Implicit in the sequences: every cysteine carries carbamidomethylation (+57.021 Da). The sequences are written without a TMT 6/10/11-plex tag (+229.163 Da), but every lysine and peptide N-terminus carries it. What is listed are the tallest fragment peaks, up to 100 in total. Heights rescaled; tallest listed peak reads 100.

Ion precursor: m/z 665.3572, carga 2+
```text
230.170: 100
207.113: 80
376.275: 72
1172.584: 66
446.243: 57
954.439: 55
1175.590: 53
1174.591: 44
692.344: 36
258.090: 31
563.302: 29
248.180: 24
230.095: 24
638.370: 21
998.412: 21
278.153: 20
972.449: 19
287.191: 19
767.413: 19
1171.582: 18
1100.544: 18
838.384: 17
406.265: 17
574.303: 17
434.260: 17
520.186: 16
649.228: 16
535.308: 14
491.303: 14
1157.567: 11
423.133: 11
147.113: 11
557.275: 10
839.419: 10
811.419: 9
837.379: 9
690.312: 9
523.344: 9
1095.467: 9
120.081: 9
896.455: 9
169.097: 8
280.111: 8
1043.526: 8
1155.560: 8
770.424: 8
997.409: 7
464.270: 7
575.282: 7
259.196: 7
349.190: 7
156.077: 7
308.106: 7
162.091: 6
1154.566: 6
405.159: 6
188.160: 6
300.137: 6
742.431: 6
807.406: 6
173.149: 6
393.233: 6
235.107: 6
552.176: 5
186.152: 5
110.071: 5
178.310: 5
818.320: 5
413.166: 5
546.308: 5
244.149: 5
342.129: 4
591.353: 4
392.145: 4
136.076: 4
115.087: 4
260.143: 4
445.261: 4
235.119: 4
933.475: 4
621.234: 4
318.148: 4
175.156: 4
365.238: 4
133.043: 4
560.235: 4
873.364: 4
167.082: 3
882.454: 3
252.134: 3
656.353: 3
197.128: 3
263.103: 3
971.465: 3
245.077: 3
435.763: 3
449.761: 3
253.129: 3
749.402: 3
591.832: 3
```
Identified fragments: 376.275 = y1+; 491.303 = y2+; 638.370 = y3+; 767.413 = y4+; 896.455 = y5+; 1043.526 = y6+; 287.191 = b1+; 434.260 = b2+; 563.302 = b3+; 692.344 = b4+; 839.419 = b5+; 954.439 = b6+; 749.402 = y4-H2O+; 259.196 = a1+; 406.265 = a2+; 535.308 = a3+; 811.419 = a5+; 656.353 = p-H2O++; 392.145 = internal-EFD; 120.081 = immonium F; 230.170 = intact tag
Suggested sequence: GFEEFDK, high
Modified residues: only the fixed ones
Elemental formula: C56[13C]8H94N10[15N]2O18
Taxon: Mus musculus
Termini: one end was not made by the enzyme

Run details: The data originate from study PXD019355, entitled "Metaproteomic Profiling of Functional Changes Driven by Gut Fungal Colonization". Sample source (organism): Mus musculus. Sample conditions: material: jejunal tissue. Cleavage enzyme: trypsin. Setup: Orbitrap Fusion Lumos, HCD.